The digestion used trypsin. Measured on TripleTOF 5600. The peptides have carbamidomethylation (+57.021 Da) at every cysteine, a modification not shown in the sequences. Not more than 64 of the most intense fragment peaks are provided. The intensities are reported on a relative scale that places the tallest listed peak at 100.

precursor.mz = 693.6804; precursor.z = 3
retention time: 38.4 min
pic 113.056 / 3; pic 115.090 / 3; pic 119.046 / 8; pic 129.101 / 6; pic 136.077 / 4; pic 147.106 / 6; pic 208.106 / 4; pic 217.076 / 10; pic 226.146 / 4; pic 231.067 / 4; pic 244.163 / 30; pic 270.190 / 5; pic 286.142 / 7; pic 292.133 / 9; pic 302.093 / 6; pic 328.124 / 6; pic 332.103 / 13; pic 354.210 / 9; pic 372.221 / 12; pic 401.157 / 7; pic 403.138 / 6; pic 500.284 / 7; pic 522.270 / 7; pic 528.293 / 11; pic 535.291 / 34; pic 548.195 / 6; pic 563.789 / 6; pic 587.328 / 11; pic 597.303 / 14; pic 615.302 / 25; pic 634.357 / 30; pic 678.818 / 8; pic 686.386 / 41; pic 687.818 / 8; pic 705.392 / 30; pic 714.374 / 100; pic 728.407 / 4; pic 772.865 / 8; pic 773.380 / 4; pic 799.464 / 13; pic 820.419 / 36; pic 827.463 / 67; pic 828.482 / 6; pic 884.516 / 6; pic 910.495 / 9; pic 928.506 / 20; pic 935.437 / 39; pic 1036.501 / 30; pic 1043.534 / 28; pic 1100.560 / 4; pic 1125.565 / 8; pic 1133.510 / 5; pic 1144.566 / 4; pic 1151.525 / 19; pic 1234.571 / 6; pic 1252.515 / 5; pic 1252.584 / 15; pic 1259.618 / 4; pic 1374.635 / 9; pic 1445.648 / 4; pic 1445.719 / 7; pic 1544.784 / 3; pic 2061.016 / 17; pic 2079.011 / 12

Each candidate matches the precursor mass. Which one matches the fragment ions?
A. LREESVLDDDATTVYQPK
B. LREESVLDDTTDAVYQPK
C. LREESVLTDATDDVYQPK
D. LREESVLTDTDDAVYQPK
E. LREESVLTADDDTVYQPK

Best fit: D
Matched b and y fragment ions: 11 for A, 16 for B, 16 for C, 23 for D and 14 for E.

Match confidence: near certain, 99%
Labelled peaks: 129.101 [y1-18]; 136.077 [Imm-Y]; 244.163 [y2]; 270.190 [b2]; 354.210 [y3-18]; 372.221 [y3]; 522.270 [b9^2]; 535.291 [y4]; 563.789 [b10-18^2]; 597.303 [b5-18]; 615.302 [b5]; 634.357 [y5]; 678.818 [b12-18^2]; 687.818 [b12^2]; 705.392 [y6]; 714.374 [b6]; 772.865 [b14^2]; 799.464 [a7]; 820.419 [y7]; 827.463 [b7]; 910.495 [b8-18]; 928.506 [b8]; 935.437 [y8]; 1036.501 [y9]; 1043.534 [b9]; 1133.510 [y10-18]; 1144.566 [b10]; 1151.525 [y10]; 1234.571 [y11-18]; 1252.584 [y11]; 1259.618 [b11]; 1374.635 [b12]; 1445.648 [b13]; 2079.011 [parent]